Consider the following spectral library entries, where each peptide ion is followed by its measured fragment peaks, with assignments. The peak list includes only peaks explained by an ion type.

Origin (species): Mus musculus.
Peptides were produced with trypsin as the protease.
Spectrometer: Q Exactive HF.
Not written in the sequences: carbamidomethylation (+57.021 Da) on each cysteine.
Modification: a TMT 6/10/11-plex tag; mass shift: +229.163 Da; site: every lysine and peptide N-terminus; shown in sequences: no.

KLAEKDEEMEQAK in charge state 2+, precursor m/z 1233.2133
230.171/100.0 "intact tag"
376.276/30.9 "y1"
447.314/19.9 "y2"
558.345/4.9 "y3-NH3"
559.434/11.1 "a1"
575.373/15.2 "y3"
587.429/35.2 "b1"
672.519/5.9 "a2"
686.944/8.8 "b6 2+"
700.513/11.7 "b2"
704.415/7.5 "y4"
743.557/3.2 "a3"
771.551/9.2 "b3"
783.415/2.2 "y9 2+"
815.987/6.0 "b8 2+"
835.457/8.0 "y5"
872.599/4.6 "a4"
881.509/2.6 "b9 2+"
900.594/10.8 "b4"
946.028/5.0 "b10 2+"
964.499/4.5 "y6"
1010.059/3.1 "b11 2+"
1010.558/4.9 "b11 2+ 13C"
1076.525/2.3 "y7-NH3"
1093.542/11.1 "y7"
1208.570/3.8 "y8"
1224.707/5.7 "precursor-NH3 2+"
1257.851/3.5 "b5"
1372.879/13.9 "b6"
1501.921/2.4 "b7"
1565.829/2.3 "y9"
1566.828/2.7 "y9 13C"
1630.967/3.4 "b8"
1891.054/2.2 "b10"
1892.057/2.8 "b10 13C"
Estimated probability: 99%

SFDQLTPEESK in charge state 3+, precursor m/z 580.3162
101.072/9.2 "imm(Q)"
102.056/8.6 "imm(E)"
120.081/6.5 "imm(F)"
171.113/5.0 "int(TP-CO)"
181.097/2.3 "int(TP-H2O)"
197.129/3.1 "int(LT-H2O)"
199.108/33.1 "int(TP)"
215.139/3.2 "int(LT)"
227.103/23.0 "int(PE)"
230.170/74.1 "intact tag"
289.208/5.0 "a1"
317.203/17.0 "b1"
356.145/5.3 "int(PEE)"
376.276/32.4 "y1"
409.727/6.5 "y5 2+"
436.277/6.8 "a2"
445.298/2.4 "y2-H2O"
463.308/48.9 "y2"
464.271/19.6 "b2"
574.341/8.7 "y3-H2O"
592.352/47.9 "y3"
679.362/21.5 "a4"
689.345/3.1 "b4-H2O"
703.384/10.7 "y4-H2O"
707.358/100.0 "b4"
721.394/37.2 "y4"
792.446/12.6 "a5"
800.435/2.3 "y5-H2O"
818.447/43.4 "y5"
820.442/19.9 "b5"
893.498/2.3 "a6"
903.479/5.1 "b6-H2O"
921.490/2.8 "b6"
Estimated probability: 99%

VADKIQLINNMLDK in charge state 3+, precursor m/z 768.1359
229.094/4.3 "int(NN)"
230.171/100.0 "intact tag"
301.244/12.8 "a1"
329.239/14.0 "b1"
376.276/64.7 "y1"
400.276/7.3 "b2"
436.785/12.8 "b4 2+"
491.304/19.1 "y2"
493.327/13.8 "b5 2+"
515.304/31.7 "b3"
557.356/57.8 "b6 2+"
604.388/16.8 "y3"
613.898/26.6 "b7 2+"
670.442/8.7 "b8 2+"
714.439/2.7 "int(DKIQ)"
727.464/9.6 "b9 2+"
735.429/9.3 "y4"
784.483/10.4 "b10 2+"
849.471/6.9 "y5"
872.563/5.6 "b4"
894.545/3.1 "y11 2+"
946.493/3.9 "y6-NH3"
963.515/13.5 "y6"
985.644/3.9 "b5"
1076.604/5.4 "y7"
1113.709/7.8 "b6"
1189.682/3.7 "y8"
1226.792/3.5 "b7"
1300.724/2.5 "y9-NH3"
Estimated probability: 99%